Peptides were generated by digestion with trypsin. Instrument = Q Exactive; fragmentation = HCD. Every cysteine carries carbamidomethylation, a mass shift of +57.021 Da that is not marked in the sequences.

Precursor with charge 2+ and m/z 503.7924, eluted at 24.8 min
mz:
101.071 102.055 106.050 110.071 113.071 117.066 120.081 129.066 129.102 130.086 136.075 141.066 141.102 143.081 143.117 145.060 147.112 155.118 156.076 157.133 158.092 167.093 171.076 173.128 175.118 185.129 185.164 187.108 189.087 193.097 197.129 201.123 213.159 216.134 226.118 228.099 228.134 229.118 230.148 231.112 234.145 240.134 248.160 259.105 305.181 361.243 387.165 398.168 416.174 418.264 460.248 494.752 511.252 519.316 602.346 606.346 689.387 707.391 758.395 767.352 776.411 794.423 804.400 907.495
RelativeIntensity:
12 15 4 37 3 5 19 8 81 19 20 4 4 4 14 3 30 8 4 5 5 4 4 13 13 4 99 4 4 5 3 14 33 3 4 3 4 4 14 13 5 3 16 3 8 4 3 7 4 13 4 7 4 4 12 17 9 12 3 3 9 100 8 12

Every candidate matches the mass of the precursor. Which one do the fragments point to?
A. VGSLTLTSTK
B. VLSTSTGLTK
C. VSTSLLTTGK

Final answer: B, VLSTSTGLTK. In terms of matched b and y ions, the counts are 3 for A, 9 for B and 5 for C.

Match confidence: confident, 99%
Peak labels: y1-H2O 129.102, y1-NH3 130.086, y1 147.112, internal ST-H2O 171.076, internal LS-CO 173.128, a2 185.164, internal ST 189.087, internal LS 201.123, b2 213.159, y2-H2O 230.148, y2 248.160, y3 361.243, y4 418.264, y5 519.316, y6 606.346, y7-H2O 689.387, y7 707.391, y8-H2O 776.411, y8 794.423